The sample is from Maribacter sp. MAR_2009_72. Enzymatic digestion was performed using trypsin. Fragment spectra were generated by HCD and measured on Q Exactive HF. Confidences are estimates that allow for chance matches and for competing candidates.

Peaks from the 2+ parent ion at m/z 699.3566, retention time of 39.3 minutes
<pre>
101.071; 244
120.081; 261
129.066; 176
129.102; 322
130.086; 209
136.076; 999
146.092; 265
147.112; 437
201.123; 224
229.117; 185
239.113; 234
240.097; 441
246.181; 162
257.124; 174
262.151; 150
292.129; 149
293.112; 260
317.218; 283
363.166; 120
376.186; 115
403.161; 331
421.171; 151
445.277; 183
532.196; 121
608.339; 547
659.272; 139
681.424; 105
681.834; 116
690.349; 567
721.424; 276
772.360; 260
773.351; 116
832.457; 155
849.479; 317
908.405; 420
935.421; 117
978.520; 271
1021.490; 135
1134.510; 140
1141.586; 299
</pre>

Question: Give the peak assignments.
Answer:
y1	147.112
y2	246.181
y3	317.218
y4	445.277
y5	608.339
y6	721.424
y7	849.479
y8	978.520
y9	1141.586
b2	257.124
y1-H2O	129.102
y1-NH3	130.086
y7-NH3	832.457
b2-H2O	239.113
b2-NH3	240.097
b3-NH3	403.161
b5-H2O	659.272
b6-H2O	772.360
b6-NH3	773.351
b7-H2O	935.421
b9-H2O	1134.510
a1	101.071
parent-H2O++	690.349
QY internal	292.129
YE internal	293.112
YQA internal	363.166
QYE internal	421.171
Y immonium	136.076

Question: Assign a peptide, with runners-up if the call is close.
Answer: QQYEQIYQAVK (confidence 99%)

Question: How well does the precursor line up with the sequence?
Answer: Taking 699.3566 as the calculated m/z, the error equals 0.0 ppm.

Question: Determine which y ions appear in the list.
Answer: y1, y2, y3, y4, y5, y6, y7, y8 and y9.

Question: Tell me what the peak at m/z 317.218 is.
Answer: m/z 317.218 corresponds to y3, i.e. the last 3 residues (AVK), charge 1+.